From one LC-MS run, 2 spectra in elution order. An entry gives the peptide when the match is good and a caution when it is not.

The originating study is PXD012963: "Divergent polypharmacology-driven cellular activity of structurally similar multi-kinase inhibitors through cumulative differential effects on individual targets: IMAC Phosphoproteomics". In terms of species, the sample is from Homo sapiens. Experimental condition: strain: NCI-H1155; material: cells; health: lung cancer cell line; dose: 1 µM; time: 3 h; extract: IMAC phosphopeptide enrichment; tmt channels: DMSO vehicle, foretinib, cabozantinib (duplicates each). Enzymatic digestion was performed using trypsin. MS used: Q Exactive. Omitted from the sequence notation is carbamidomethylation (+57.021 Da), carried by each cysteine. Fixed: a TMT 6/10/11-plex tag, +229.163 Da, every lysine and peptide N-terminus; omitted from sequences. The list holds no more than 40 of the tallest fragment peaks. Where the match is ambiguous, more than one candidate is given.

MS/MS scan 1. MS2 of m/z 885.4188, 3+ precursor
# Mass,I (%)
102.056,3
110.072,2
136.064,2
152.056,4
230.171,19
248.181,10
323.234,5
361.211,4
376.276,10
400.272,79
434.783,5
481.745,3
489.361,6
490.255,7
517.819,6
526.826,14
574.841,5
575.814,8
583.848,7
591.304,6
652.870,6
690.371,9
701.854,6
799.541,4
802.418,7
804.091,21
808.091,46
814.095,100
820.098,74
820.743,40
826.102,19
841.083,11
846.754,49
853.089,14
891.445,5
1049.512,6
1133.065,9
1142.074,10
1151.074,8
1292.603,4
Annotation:
102.056 immonium E
230.171 intact tag
323.234 y3++
361.211 b1
376.276 y1
400.272 y5++
434.783 y6-H3PO4++
489.361 y2
490.255 b2
526.826 y8-H3PO4++
575.814 y8++
583.848 y9-H3PO4++
591.304 b3
690.371 b4
799.541 y5
891.445 b6
1049.512 b8
1292.603 b11-H3PO4
Suggested sequence: METVSNASSSS(ph)NPSS(ph)PGRIK 40% or METVSNASSS(ph)SNPSS(ph)PGRIK 25% or METVSNASS(ph)SSNPSS(ph)PGRIK 25%
The fragments leave the site open.
Neutral mass: 2653.235 Da

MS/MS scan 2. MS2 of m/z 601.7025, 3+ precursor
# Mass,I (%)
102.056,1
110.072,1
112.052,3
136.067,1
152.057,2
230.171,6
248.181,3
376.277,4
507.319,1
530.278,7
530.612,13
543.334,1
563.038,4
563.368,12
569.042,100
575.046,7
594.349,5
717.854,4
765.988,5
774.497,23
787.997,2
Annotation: none made
Suggested sequence: no confident match
Neutral mass: 1802.086 Da